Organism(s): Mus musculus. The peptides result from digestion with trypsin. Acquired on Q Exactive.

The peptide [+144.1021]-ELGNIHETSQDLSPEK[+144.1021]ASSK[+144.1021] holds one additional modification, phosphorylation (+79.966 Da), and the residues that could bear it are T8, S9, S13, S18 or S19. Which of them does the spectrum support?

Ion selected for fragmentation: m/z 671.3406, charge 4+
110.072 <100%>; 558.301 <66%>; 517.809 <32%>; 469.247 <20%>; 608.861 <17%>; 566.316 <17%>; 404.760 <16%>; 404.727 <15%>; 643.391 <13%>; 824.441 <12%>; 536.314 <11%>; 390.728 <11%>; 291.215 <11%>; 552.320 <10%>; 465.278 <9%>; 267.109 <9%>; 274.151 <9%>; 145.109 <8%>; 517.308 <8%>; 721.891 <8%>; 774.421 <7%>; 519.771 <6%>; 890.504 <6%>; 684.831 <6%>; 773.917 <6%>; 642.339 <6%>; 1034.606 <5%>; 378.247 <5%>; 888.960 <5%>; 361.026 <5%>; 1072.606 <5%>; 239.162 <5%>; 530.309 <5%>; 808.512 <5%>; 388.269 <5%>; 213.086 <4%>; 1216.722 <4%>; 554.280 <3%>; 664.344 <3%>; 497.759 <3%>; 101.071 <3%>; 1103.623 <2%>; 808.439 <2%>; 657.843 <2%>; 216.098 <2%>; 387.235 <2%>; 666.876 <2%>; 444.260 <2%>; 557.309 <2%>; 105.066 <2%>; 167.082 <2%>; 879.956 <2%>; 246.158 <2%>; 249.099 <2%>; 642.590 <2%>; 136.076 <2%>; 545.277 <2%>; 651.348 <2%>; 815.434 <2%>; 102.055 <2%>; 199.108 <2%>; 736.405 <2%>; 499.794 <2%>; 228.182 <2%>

The site is S13, that is, [+144.1021]-ELGNIHETSQDLS[+79.9663]PEK[+144.1021]ASSK[+144.1021]. The ions y9++ at 657.843 and b11++ at 684.831 fit S13 and not S9. Localization to S13 is in line with b8++ at 519.771, y9++ at 657.843 and b11++ at 684.831; localization to T8 is not. There is a fit between y5++ at 404.760, y7++ at 517.809 and y4 at 536.314 and S13, and none between y5++ at 404.760, y7++ at 517.809 and y4 at 536.314 and S18.

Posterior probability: 0.99
Identified fragments:
  291.22 y1 +K[+144.1021]
  378.25 y2 +S
  465.28 y3 +S
  536.31 y4 +A
  808.51 y5 +K[+144.1021]
  404.76 y5++
  1034.61 y7 +PE
  517.81 y7++
  657.84 y9++ +LS[+79.9663]
  274.15 b1 +[+144.1021]-E
  387.24 b2 +L
  444.26 b3 +G
  558.30 b4 +N
  808.44 b6 +IH
  404.73 b6++
  469.25 b7++ +E
  519.77 b8++ +T
  684.83 b11++ +SQD
  1103.62 y8-H3PO4
  552.32 y8-H3PO4++
  1216.72 y9-H3PO4
  608.86 y9-H3PO4++
  773.92 y12-H3PO4++
  824.44 y13-H3PO4++
  888.96 y14-H3PO4++
  554.28 b9-H2O++
  246.16 a1
  530.31 a4
  216.10 internal SQ
  249.10 internal HE-H2O
  267.11 internal HE
  101.07 immonium Q
  102.06 immonium E
  110.07 immonium H
  145.11 whole tag
  774.42 y12-H3PO4++ M+1